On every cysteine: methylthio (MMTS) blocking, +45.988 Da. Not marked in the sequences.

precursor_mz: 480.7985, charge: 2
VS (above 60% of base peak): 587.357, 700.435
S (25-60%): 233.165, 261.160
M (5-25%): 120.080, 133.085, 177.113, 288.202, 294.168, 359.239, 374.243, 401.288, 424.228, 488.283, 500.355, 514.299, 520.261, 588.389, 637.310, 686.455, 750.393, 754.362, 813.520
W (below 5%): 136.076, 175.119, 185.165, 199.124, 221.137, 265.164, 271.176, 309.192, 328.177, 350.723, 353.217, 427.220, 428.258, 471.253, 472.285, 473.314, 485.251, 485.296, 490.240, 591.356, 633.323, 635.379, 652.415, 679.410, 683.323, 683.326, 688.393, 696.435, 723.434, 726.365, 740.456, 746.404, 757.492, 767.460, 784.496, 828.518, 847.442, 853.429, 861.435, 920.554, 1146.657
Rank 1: FLIVEALR (prob. 0.99)
Modified residues: none
Mass error: +2.1 ppm
Intensity explained: 60%
Bonds covered: 7 of 7
Peak assignments: [(175.119, "y1"), (288.202, "y2"), (359.239, "y3"), (488.283, "y4"), (587.357, "y5"), (700.435, "y6"), (350.723, "y6++"), (813.520, "y7"), (261.160, "b2"), (374.243, "b3"), (473.314, "b4"), (271.176, "y2-NH3"), (471.253, "y4-NH3"), (233.165, "a2"), (472.285, "precursor-NH3++"), (120.080, "imm. F")]

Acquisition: Sample origin: Trypanosoma brucei. Streptavidin bead pull-down of biotinylated proteins; TCEP reduction, MMTS alkylation, overnight on-bead trypsin digestion, desalting; Eksigent nanoLC trap-elute chip LC on TripleTOF 5600 in information-dependent acquisition. Sample conditions: strain: procyclic form; material: cells; genotype: N-terminal BioID2 fusion of TbUnc119 (3HA-BioID2-TbUnc119), cumate-inducible; treatment: proximity biotinylation bait: TbUnc119; extract: streptavidin affinity-purified biotinylated proteins, on-bead trypsin digest. Digestion enzyme: trypsin. Instrument of acquisition: TripleTOF 5600.